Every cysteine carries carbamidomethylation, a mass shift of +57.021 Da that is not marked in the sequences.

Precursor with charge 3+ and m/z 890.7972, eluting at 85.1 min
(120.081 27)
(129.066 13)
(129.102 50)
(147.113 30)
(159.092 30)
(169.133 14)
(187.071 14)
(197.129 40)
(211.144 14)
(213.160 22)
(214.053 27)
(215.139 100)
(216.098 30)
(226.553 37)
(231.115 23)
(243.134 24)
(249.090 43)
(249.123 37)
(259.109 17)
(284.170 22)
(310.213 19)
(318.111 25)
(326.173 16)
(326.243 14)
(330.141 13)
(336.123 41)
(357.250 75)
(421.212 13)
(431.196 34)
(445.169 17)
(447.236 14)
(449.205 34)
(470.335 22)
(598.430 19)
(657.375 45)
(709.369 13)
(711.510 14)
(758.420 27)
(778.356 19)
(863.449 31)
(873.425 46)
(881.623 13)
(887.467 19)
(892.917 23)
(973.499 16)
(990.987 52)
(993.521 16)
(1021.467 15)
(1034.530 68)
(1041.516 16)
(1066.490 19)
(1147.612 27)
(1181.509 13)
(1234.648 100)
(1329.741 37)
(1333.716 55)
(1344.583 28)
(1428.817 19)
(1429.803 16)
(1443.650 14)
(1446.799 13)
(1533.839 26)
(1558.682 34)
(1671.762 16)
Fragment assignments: 147.113 [y1], 357.250 [y3], 470.335 [y4], 598.430 [y5], 711.510 [y6], 881.623 [y8], 1329.741 [y11], 1428.817 [y12], 993.521 [y16(2+)], 243.134 [b2], 129.102 [y1-H2O], 326.173 [b3-H2O], 215.139 [a2], 330.141 [int TNN], 159.092 [immonium W]
Candidate sequences:
  EITNNLNEQWVCQCGIIKLPLK	probable
Modified residues: only the fixed ones; Elemental formula: C117H192N32O35S2; Calculated monoisotopic mass: 2669.3669 Da; Mass error: +1.1 ppm; Intensity explained: 26%; Cleavages seen: 10 of 21; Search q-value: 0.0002; Organism: Fervidobacterium pennivorans
Another precursor seems to contribute: TM[Oxidation]SLVSIFETPLYHK, 2+, precursor 891.46. Ions: 249.090 [b2], 284.170 [y2], 336.123 [b3], 447.236 [y3], 449.205 [b4], 657.375 [y5], 758.420 [y6], 887.467 [y7], 1034.530 [y8], 1147.612 [y9], 1234.648 [y10], 1333.716 [y11], 1446.799 [y12], 1533.839 [y13]

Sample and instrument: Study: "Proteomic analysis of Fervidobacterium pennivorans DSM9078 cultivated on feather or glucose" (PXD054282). Species sampled: Fervidobacterium pennivorans DSM 9078. Experimental condition: strain: DSM 9078; genome: CP003260. Enzyme: trypsin. Measurements were performed with Orbitrap Exploris 480 as the instrument.